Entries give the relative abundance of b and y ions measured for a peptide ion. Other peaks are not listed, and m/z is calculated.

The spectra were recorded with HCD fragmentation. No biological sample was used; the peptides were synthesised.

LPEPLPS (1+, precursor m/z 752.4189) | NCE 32
203.103 : 1.000 y2
437.239 : 0.350 b4
550.324 : 0.350 b5
413.239 : 0.280 y4
211.144 : 0.260 b2
340.187 : 0.250 b3
639.335 : 0.080 y6
316.187 : 0.050 y3
542.282 : 0.020 y5

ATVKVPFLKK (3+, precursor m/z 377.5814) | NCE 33
632.413 : 1.000 y5
147.113 : 0.540 y1
430.292 : 0.370 y7²⁺
275.208 : 0.360 y2
499.324 : 0.330 b5
388.292 : 0.320 y3
731.481 : 0.320 y6
535.360 : 0.220 y4
859.576 : 0.200 y7
173.092 : 0.180 b2
316.710 : 0.150 y5²⁺
596.377 : 0.070 b6
272.160 : 0.030 b3
194.650 : 0.020 y3²⁺
298.692 : 0.020 b6²⁺
479.826 : 0.020 y8²⁺
530.350 : 0.020 y9²⁺

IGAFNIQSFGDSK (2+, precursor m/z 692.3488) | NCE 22
768.352 : 1.000 y7
640.294 : 0.583 y6
995.479 : 0.583 y9
881.436 : 0.417 y8
234.145 : 0.333 y2
242.150 : 0.333 b3
171.113 : 0.250 b2
406.193 : 0.250 y4
616.345 : 0.250 b6
1142.548 : 0.250 y10
389.218 : 0.167 b4
503.261 : 0.167 b5
553.262 : 0.167 y5
571.777 : 0.167 y10²⁺
607.296 : 0.167 y11²⁺
635.807 : 0.167 y12²⁺
744.404 : 0.167 b7
1150.553 : 0.167 b11
1270.606 : 0.167 y12
1213.585 : 0.083 y11